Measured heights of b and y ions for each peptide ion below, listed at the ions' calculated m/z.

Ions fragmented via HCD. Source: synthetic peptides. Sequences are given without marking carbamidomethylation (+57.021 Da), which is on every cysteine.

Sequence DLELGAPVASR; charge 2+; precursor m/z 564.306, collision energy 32
175.119[337] [y1] 229.118[5576] [b2] 262.151[193] [y2] 265.158[779] [y5++] 300.677[65] [y6++] 329.188[52] [y7++] 333.188[417] [y3] 358.161[3779] [b3]
385.730[38] [y8++] 432.257[160] [y4] 471.245[187] [b4] 528.266[231] [b5] 529.309[5957] [y5] 599.304[129] [b6] 600.346[1426] [y6] 657.368[10000] [y7]
770.452[4678] [y8] 899.495[1713] [y9]

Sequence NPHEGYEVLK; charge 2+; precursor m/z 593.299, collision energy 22
147.113[100] [y1] 212.103[90] [b2] 260.197[67] [y2] 268.117[5] [b5++] 349.162[70] [b3] 359.265[49] [y3] 463.704[19] [b8++] 478.204[57] [b4]
487.751[10000] [y8++] 520.246[10] [b9++] 536.277[419] [y9++] 651.371[8] [y5] 698.289[7] [b6] 708.393[143] [y6] 827.332[23] [b7] 837.435[177] [y7]
926.400[54] [b8] 974.494[148] [y8] 1039.484[60] [b9]

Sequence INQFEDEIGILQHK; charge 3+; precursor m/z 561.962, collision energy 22
147.113[141] [y1] 228.134[2469] [b2] 263.161[62] [y4++] 284.172[238] [y2] 319.703[50] [y5++] 348.214[659] [y6++] 356.193[992] [b3] 404.756[493] [y7++]
412.230[239] [y3] 469.277[183] [y8++] 503.261[165] [b4] 525.314[889] [y4] 526.790[637] [y9++] 591.312[2339] [y10++] 638.398[320] [y5] 664.846[6113] [y11++]
695.420[2277] [y6] 728.875[9077] [y12++] 747.331[163] [b6] 769.386[403] [b13++] 785.897[10000] [y13++] 808.504[377] [y7] 876.373[815] [b7] 989.457[44] [b8]
1046.479[271] [b9] 1052.573[215] [y9] 1159.563[65] [b10] 1181.616[165] [y10] 1328.684[150] [y11]

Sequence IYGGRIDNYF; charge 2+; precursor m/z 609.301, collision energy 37
166.086[2593] [y1] 277.155[544] [b2] 329.150[687] [y2] 391.198[105] [b4] 547.299[795] [b5] 660.383[101] [b6] 775.410[3181] [b7] 884.426[461] [y7]
889.453[4436] [b8] 941.448[10000] [y8] 1052.516[254] [b9] 1104.511[5933] [y9]

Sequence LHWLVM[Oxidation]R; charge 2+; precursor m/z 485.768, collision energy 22
175.119[177] [y1] 251.150[9253] [b2] 322.154[224] [y2] 360.697[49] [y5++] 421.223[703] [y3] 429.226[6348] [y6++] 437.230[1725] [b3] 534.307[1971] [y4]
550.314[335] [b4] 649.382[153] [b5] 720.386[10000] [y5] 796.417[109] [b6] 857.445[103] [y6]

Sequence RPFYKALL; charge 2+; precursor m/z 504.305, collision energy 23
132.102[268] [y1] 245.186[1884] [y2] 254.161[293] [b2] 316.223[190] [y3] 346.698[249] [b5++] 382.216[1486] [b6++] 401.230[265] [b3] 438.758[10000] [b7++]
444.318[173] [y4] 564.293[990] [b4] 692.388[2490] [b5] 763.425[2590] [b6] 851.503[357] [y7] 876.509[298] [b7]

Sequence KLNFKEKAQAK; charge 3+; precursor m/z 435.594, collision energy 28
147.113[2410] [y1] 218.150[973] [y2] 417.246[1957] [y4] 475.277[1010] [y8++] 532.298[3195] [y9++] 545.341[1763] [y5] 579.835[1178] [b10++] 588.840[10000] [y10++]
631.393[809] [b5] 674.383[2167] [y6]

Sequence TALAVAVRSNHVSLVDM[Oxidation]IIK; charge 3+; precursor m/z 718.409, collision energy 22
147.113[1205] [y1] 173.092[2374] [b2] 260.197[411] [y2] 286.176[2021] [b3] 357.213[2059] [b4] 456.282[862] [b5] 520.316[707] [y4] 560.815[5303] [b11++]
585.831[471] [y10++] 610.349[9272] [b12++] 635.343[641] [y5] 653.865[1212] [b13++] 686.369[883] [y12++] 734.412[925] [y6] 764.419[918] [y13++] 813.953[897] [y14++]
817.455[1433] [b16++] 847.496[595] [y7] 849.472[4023] [y15++] 899.006[3633] [y16++] 934.525[10000] [y17++] 934.528[10000] [y8] 947.514[902] [b18++] 983.563[949] [b10]
991.067[1897] [y18++] 1004.056[1208] [b19++] 1033.596[863] [y9]

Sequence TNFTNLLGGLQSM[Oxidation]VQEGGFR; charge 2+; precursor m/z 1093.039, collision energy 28
175.119[1449] [y1] 216.098[1499] [b2] 363.166[1233] [b3] 379.209[424] [y3] 436.230[2264] [y4] 464.214[645] [b4] 565.273[1846] [y5] 578.257[552] [b5]
691.330[2080] [y13++] 691.341[2080] [b6] 693.331[2981] [y6] 792.400[720] [y7] 804.414[1648] [y15++] 804.425[1648] [b7] 861.436[1514] [y16++] 861.446[1514] [b8]
911.959[565] [y17++] 918.468[616] [b9] 985.494[703] [y18++] 1026.467[3447] [y9] 1031.552[633] [b10] 1154.526[3997] [y10] 1159.611[528] [b11] 1267.610[1296] [y11]
1324.631[3337] [y12] 1381.653[10000] [y13] 1494.737[4290] [y14]